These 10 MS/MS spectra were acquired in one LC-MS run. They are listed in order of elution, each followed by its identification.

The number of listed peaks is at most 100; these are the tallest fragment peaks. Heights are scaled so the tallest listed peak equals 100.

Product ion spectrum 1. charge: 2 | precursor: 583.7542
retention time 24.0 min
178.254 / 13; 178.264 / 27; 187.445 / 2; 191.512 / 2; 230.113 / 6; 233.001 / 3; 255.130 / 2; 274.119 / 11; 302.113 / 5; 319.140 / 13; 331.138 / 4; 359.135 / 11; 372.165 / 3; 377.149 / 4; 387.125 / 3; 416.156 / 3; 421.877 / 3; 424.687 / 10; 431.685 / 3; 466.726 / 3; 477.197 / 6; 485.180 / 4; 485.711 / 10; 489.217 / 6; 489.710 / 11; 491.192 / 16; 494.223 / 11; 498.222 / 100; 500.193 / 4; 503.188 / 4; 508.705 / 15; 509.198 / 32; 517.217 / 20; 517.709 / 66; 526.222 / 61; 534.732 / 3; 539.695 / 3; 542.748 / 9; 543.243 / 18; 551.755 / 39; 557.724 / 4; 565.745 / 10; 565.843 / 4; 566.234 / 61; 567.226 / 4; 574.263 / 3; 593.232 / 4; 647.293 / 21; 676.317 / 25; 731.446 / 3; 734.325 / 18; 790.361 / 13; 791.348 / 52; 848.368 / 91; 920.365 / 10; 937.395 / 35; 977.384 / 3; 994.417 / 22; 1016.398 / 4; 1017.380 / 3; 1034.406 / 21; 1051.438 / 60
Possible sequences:
1. GNFGGSRNM[Oxidation]GGP - 99%
Modifications: oxidation on M9 | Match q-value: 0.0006 | Protein match: Heterogeneous nuclear ribonucleoproteins A2/B1 (HNRNPA2B1, P22626) | Protein positions: 319-330 | Order not fixed by the main ion series: G1-N2
What each peak is: {"230.11": "y(3)+", "302.11": "b(3)-NH3+", "319.14": "b(3)+", "359.14": "b(4)-NH3+", "377.15": "y(4)+", "416.16": "b(5)-NH3+", "424.69": "y(9)++", "489.22": "y(10)-H2O++", "489.71": "y(10)-NH3++", "491.19": "y(5)+", "498.22": "y(10)++", "503.19": "b(6)-NH3+", "517.22": "b(11)-H2O++", "517.71": "b(11)-NH3++", "526.22": "b(11)++", "551.76": "prec-CH4SO++", "647.29": "y(6)+", "676.32": "b(7)+", "734.33": "y(7)+", "790.36": "b(8)+", "791.35": "y(8)+", "848.37": "y(9)+", "920.37": "b(9)-NH3+", "937.40": "b(9)+", "977.38": "b(10)-NH3+", "994.42": "b(10)+", "1034.41": "b(11)-NH3+", "1051.44": "b(11)+"}

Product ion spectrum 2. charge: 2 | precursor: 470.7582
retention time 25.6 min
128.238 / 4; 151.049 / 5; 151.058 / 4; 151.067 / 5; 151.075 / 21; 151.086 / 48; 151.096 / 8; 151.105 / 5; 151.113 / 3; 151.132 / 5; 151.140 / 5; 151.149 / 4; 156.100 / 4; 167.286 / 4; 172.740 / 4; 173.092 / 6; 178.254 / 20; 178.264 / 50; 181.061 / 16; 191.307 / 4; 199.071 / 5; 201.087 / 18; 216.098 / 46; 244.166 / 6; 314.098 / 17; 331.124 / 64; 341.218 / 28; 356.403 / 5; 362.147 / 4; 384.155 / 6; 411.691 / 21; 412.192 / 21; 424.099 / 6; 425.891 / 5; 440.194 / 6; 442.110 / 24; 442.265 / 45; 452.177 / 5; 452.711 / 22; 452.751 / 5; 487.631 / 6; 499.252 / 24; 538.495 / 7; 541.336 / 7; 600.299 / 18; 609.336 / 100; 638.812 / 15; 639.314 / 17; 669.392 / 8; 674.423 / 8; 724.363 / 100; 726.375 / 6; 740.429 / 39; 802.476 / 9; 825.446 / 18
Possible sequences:
1. AEAQVTPKP - 99%
Modifications: none | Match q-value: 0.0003 | Protein match: RecQ-mediated genome instability protein 1 (RMI1, Q9H9A7) | Protein positions: 118-126 | Order not fixed by the main ion series: A1-E2
What each peak is: {"173.09": "a(2)+", "201.09": "b(2)+", "244.17": "y(2)+", "341.22": "y(3)+", "442.27": "y(4)+", "499.25": "b(5)+", "541.34": "y(5)+", "600.30": "b(6)+", "669.39": "y(6)+", "740.43": "y(7)+", "825.45": "b(8)+"}

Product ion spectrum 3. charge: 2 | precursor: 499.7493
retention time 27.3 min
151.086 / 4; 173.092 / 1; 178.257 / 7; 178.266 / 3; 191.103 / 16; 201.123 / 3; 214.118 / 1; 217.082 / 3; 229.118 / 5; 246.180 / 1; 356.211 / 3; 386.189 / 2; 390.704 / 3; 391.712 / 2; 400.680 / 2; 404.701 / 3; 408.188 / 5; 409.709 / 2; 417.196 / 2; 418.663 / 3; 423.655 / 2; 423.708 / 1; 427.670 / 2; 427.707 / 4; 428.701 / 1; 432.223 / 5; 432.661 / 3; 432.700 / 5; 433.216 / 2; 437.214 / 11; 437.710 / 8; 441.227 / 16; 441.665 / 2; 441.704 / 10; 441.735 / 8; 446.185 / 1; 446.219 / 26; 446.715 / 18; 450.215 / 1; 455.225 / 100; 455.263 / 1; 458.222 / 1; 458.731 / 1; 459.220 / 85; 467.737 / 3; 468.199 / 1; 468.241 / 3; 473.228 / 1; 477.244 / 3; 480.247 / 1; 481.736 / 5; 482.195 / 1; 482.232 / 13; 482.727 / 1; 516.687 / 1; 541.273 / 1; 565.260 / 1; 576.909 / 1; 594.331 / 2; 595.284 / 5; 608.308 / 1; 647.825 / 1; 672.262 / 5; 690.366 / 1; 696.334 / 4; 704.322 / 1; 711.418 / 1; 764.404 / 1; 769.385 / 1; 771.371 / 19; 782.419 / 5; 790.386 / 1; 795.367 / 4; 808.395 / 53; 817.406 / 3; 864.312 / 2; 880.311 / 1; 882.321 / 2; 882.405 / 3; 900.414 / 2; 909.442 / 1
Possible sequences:
1. SEQLHNVTA - 99%
Modifications: none | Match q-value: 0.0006 | Protein match: Deubiquitinating protein VCPIP1 (VCPIP1, Q96JH7) | Protein positions: 1016-1024 | Order not fixed by the main ion series: S1-E2, Q3-L4, N6-V7
What each peak is: {"173.09": "y(2)-H2O+", "191.10": "y(2)+", "201.12": "int. VT", "214.12": "int. NV", "217.08": "b(2)+", "391.71": "y(7)++", "404.70": "b(7)++", "446.22": "b(8)-H2O++", "446.72": "b(8)-NH3++", "455.23": "b(8)++", "458.22": "b(4)+", "541.27": "y(5)+", "595.28": "b(5)+", "764.40": "y(7)-H2O+", "782.42": "y(7)+", "790.39": "b(7)-H2O+", "808.40": "b(7)+", "909.44": "b(8)+"}
Probable co-eluting peptide: VEYQM[Oxidation]KSV [z=2] - b(2)+ 229.12, y(4)+ 480.25, y(5)+ 608.31, y(6)+ 771.37, b(6)+ 795.37, b(7)+ 882.41, y(7)+ 900.41

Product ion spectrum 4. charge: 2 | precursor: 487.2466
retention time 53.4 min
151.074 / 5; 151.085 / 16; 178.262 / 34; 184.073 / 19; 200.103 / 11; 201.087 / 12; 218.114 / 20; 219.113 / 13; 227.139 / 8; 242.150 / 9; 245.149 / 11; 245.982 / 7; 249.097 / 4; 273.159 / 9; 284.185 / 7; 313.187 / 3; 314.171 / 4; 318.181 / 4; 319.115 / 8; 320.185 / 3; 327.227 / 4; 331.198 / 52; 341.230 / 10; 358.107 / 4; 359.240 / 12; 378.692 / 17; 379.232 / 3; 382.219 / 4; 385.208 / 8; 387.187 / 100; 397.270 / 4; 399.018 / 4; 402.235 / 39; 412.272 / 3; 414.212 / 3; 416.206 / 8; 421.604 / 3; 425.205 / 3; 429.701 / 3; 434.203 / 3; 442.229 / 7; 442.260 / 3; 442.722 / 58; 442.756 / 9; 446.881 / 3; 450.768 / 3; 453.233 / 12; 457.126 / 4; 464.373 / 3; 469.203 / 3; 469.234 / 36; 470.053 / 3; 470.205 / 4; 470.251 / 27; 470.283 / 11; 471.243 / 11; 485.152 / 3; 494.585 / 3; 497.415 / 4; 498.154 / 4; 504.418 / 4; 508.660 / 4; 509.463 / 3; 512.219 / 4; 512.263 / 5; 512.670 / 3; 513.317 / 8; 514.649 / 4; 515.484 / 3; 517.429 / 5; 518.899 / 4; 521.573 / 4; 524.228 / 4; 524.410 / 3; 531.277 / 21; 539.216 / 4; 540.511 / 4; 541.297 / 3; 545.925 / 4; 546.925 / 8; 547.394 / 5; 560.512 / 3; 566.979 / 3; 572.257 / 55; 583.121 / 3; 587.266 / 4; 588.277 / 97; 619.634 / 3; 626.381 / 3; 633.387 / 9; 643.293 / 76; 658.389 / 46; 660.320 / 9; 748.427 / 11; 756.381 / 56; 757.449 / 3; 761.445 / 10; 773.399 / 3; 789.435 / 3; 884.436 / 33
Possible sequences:
1. AEIEEALQA - 99%
Modifications: none | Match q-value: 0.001 | Protein match: Modulator of apoptosis 1 (MOAP1, Q96BY2) | Protein positions: 33-41 | Order not fixed by the main ion series: A1-E2
What each peak is: {"200.10": "y(2)-H2O+", "201.09": "b(2)+", "218.11": "y(2)+", "313.19": "y(3)-H2O+", "314.17": "b(3)+", "331.20": "y(3)+", "385.21": "y(4)-NH3+", "402.24": "y(4)+", "425.21": "b(4)-H2O+", "442.23": "int. EALQ", "531.28": "y(5)+", "572.26": "b(5)+", "643.29": "b(6)+", "660.32": "y(6)+", "756.38": "b(7)+", "773.40": "y(7)+", "884.44": "b(8)+"}

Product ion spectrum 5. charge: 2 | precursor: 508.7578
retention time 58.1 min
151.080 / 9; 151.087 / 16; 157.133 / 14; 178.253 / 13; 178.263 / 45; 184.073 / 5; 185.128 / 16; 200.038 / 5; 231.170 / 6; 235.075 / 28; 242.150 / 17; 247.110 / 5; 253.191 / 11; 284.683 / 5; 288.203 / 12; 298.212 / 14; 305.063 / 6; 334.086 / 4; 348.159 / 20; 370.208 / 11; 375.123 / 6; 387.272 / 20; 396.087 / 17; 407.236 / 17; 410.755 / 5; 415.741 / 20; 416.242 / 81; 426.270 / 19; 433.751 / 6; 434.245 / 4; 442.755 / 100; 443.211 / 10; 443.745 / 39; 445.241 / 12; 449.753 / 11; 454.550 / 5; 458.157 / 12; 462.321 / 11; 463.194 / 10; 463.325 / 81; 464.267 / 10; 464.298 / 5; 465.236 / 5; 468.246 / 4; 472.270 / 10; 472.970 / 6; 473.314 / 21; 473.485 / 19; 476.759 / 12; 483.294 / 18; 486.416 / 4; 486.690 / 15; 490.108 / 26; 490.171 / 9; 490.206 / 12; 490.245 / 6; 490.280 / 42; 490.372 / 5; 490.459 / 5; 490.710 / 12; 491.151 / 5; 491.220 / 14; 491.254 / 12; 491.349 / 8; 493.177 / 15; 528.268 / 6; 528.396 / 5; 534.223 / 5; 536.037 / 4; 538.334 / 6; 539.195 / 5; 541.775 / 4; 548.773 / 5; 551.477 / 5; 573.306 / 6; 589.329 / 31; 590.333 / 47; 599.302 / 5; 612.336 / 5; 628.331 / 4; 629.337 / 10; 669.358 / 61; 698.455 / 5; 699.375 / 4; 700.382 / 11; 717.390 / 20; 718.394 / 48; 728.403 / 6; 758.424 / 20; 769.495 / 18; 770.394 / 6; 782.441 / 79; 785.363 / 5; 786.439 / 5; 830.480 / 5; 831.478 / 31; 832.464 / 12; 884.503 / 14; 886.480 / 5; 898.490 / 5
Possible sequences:
1. SM[Oxidation]LGEITHL - 99%
Modifications: oxidation on M2 | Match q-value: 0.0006 | Protein match: Protein MTSS 1 (MTSS1, O43312) | Protein positions: 211-219 | Order not fixed by the main ion series: S1-M2, T7-H8
What each peak is: {"235.08": "b(2)+", "242.15": "y(4)++", "348.16": "b(3)+", "370.21": "y(3)+", "443.21": "b(8)++", "476.76": "prec-CH4SO++", "483.29": "y(4)+", "534.22": "b(5)+", "612.34": "y(5)+", "669.36": "y(6)+", "782.44": "y(7)+"}
Probable co-eluting peptide: ALLQSDVRL [z=2] - b(2)+ 185.13, y(2)+ 288.20, b(3)+ 298.21, y(3)+ 387.27, b(4)+ 426.27, y(5)+ 589.33, b(6)+ 628.33, y(6)+ 717.39

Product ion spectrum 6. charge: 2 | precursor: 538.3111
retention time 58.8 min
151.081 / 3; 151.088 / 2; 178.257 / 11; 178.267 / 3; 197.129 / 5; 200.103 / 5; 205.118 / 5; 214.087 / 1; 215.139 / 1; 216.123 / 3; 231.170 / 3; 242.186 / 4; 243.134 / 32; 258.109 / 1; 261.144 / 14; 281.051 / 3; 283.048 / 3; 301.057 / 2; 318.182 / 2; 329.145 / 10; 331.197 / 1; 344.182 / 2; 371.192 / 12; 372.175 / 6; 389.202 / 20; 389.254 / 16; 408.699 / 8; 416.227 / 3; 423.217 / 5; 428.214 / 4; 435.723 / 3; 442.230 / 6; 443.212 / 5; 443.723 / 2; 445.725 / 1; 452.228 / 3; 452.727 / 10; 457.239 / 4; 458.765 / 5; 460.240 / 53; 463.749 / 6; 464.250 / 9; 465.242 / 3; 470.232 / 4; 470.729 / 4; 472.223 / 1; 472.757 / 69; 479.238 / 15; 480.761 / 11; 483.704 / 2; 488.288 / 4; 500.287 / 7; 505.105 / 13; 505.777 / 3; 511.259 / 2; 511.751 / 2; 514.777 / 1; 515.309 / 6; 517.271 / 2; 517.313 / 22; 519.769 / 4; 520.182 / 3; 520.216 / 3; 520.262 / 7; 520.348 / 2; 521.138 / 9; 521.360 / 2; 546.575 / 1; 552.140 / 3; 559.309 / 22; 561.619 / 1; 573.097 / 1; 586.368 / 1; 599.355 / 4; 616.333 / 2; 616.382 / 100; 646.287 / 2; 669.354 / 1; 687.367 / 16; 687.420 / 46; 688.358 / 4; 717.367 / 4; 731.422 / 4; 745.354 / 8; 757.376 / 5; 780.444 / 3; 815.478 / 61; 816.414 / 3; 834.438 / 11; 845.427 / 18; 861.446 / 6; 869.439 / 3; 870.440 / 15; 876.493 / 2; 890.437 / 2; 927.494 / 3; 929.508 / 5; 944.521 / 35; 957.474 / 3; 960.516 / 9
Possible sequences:
1. KIFQVAQEL - 99%
Modifications: none | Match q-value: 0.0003 | Protein match: Translin-associated protein X (TSNAX, Q99598) | Protein positions: 100-108 | Order not fixed by the main ion series: K1-I2
What each peak is: {"200.10": "int. AQ", "242.19": "b(2)+", "243.13": "y(2)-H2O+", "258.11": "int. QE", "261.14": "y(2)+", "329.15": "int. AQE", "371.19": "y(3)-H2O+", "372.18": "y(3)-NH3+", "389.20": "y(3)+", "389.25": "b(3)+", "428.21": "int. VAQE", "442.23": "y(4)-H2O+", "443.21": "y(4)-NH3+", "460.24": "y(4)+", "464.25": "b(8)-NH3++", "488.29": "int. IFQV", "500.29": "b(4)-NH3+", "517.31": "b(4)+", "559.31": "y(5)+", "599.36": "b(5)-NH3+", "616.38": "b(5)+", "669.35": "y(6)-H2O+", "687.37": "y(6)+", "687.42": "b(6)+", "815.48": "b(7)+", "834.44": "y(7)+", "927.49": "b(8)-NH3+", "929.51": "y(8)-H2O+", "944.52": "b(8)+"}

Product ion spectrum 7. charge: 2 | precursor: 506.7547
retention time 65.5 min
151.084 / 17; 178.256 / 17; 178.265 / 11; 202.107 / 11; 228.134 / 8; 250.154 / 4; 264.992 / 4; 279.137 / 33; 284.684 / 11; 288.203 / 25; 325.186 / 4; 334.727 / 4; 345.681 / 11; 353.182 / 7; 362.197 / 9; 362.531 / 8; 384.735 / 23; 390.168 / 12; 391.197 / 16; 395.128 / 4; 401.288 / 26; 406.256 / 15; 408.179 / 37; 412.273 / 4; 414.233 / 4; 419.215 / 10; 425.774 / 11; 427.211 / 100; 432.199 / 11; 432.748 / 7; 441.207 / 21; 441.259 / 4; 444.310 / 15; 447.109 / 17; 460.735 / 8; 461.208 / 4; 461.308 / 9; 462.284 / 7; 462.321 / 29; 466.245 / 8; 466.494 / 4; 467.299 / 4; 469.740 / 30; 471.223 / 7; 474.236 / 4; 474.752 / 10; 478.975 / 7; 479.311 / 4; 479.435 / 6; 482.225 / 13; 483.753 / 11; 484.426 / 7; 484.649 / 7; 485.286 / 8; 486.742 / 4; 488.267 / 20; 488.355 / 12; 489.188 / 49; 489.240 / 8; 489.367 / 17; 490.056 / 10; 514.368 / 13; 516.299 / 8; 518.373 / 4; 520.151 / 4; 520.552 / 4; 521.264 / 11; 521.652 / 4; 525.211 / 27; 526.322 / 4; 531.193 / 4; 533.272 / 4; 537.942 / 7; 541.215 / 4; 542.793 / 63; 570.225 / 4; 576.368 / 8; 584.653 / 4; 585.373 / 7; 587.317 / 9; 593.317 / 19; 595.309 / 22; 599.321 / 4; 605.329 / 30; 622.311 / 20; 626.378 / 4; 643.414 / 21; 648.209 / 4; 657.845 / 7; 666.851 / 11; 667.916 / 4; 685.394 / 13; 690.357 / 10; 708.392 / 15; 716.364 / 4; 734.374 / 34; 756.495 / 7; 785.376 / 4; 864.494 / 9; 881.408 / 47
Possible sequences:
1. VQYTLEM[Oxidation]I - 99%
Modifications: oxidation on M7 | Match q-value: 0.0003 | Protein match: Protein farnesyltransferase/geranylgeranyltransferase type-1 subunit alpha (FNTA, P49354) | Protein positions: 260-267 | Order not fixed by the main ion series: V1-Q2
What each peak is: {"228.13": "b(2)+", "279.14": "y(2)+", "390.17": "y(3)-H2O+", "391.20": "b(3)+", "408.18": "y(3)+", "474.24": "b(4)-H2O+", "474.75": "prec-CH4SO++", "521.26": "y(4)+", "587.32": "b(5)-H2O+", "605.33": "b(5)+", "622.31": "y(5)+", "716.36": "b(6)-H2O+", "734.37": "b(6)+", "785.38": "y(6)+", "881.41": "b(7)+"}

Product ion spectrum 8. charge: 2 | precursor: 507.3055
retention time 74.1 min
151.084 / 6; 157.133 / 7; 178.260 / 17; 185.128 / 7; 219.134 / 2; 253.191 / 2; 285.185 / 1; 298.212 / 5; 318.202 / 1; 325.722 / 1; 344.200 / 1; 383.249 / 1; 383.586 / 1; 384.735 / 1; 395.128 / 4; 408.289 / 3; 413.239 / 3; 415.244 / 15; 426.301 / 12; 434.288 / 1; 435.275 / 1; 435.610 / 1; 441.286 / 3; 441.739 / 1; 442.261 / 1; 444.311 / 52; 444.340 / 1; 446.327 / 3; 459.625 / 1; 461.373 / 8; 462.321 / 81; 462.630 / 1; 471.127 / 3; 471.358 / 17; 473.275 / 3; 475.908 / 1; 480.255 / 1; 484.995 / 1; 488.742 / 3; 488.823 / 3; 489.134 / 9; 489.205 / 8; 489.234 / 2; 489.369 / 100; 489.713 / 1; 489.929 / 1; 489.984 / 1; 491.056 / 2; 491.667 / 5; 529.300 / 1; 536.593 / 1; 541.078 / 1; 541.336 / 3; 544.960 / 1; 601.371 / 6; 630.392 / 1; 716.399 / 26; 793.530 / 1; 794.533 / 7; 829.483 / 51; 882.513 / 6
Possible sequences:
1. ALLDKPPFL - 99%
Modifications: none | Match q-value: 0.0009 | Protein match: Protein kinase C alpha type (PRKCA, P17252) | Protein positions: 392-400 | Order not fixed by the main ion series: A1-L2, P6-F8
What each peak is: {"157.13": "a(2)+", "185.13": "b(2)+", "298.21": "b(3)+", "413.24": "b(4)+", "415.24": "y(7)++", "473.28": "y(4)+", "541.34": "b(5)+", "601.37": "y(5)+", "716.40": "y(6)+", "829.48": "y(7)+", "882.51": "b(8)+"}

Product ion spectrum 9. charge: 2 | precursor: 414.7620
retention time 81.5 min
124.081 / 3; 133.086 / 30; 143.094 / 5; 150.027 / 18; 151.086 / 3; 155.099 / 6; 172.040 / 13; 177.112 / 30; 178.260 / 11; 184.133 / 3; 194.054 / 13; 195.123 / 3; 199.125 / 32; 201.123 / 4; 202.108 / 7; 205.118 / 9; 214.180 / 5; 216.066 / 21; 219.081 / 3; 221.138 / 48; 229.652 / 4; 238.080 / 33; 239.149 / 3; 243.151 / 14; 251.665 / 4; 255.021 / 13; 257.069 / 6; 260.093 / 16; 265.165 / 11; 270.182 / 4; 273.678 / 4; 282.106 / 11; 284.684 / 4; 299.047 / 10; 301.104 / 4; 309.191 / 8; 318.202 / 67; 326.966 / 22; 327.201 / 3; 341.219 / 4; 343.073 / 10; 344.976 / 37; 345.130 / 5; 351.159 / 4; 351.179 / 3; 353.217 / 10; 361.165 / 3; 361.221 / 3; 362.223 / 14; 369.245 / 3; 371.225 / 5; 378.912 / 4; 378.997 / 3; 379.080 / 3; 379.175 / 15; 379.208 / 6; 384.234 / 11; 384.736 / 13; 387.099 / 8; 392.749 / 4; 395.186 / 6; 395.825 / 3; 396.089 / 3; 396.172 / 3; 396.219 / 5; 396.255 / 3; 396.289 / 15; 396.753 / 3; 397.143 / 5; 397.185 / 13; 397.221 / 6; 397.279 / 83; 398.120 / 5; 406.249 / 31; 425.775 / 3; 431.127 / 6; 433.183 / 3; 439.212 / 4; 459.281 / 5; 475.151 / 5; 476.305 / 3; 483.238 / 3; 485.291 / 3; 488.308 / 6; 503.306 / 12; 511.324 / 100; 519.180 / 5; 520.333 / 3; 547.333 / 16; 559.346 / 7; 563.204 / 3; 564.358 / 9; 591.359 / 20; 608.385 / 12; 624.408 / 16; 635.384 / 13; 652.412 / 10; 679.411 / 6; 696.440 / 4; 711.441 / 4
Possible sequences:
1. GLVAGLISV - 98%
Modifications: none | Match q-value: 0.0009 | Protein match: Blood group Rh(D) polypeptide (RHD, Q02161) | Protein positions: 298-306 | Order not fixed by the main ion series: G1-V3, G5-L6
What each peak is: {"205.12": "y(2)+", "270.18": "b(3)+", "318.20": "y(3)+", "341.22": "b(4)+", "406.25": "prec-NH3++", "488.31": "y(5)+", "511.32": "b(6)+", "559.35": "y(6)+", "624.41": "b(7)+", "711.44": "b(8)+"}

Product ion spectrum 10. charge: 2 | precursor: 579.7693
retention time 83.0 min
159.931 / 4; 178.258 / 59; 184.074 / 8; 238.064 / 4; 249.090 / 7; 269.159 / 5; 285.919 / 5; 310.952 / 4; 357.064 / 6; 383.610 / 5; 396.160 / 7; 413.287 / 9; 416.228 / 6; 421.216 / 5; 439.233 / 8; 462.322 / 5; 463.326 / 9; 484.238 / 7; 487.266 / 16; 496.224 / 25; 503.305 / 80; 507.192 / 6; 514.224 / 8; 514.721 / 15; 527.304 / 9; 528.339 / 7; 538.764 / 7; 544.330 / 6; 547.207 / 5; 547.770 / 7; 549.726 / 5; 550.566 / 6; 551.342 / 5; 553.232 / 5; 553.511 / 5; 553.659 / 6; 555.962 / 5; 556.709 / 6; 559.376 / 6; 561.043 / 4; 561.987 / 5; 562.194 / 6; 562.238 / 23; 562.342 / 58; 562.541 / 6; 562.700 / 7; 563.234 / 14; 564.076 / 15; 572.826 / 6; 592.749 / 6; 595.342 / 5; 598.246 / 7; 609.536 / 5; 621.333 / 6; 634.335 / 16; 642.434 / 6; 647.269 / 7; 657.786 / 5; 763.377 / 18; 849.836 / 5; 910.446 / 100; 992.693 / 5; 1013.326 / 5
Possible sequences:
1. TM[Oxidation]FEFAFHL - 99%
Modifications: oxidation on M2 | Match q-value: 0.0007 | Protein match: StAR-related lipid transfer protein 3 (STARD3, Q14849) | Protein positions: 426-434 | Order not fixed by the main ion series: T1-M2
What each peak is: {"249.09": "b(2)+", "269.16": "y(2)+", "396.16": "b(3)+", "416.23": "y(3)+", "487.27": "y(4)+", "507.19": "b(4)-H2O+", "514.22": "b(8)++", "547.77": "prec-CH4SO++", "634.34": "y(5)+", "763.38": "y(6)+", "910.45": "y(7)+"}

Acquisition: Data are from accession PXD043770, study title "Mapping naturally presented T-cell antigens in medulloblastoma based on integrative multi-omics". Taxon: Homo sapiens. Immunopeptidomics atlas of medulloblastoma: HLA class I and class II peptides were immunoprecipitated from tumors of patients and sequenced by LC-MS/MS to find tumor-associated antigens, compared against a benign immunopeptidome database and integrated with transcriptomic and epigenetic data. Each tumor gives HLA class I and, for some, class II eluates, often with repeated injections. The sample: material: brain tumor tissue; clinical group: medulloblastoma; extract: HLA class I immunoprecipitation (W6/32). No protease digestion was performed before the peptides were measured. Precursors were fragmented using CID; instrument: Orbitrap Fusion Lumos.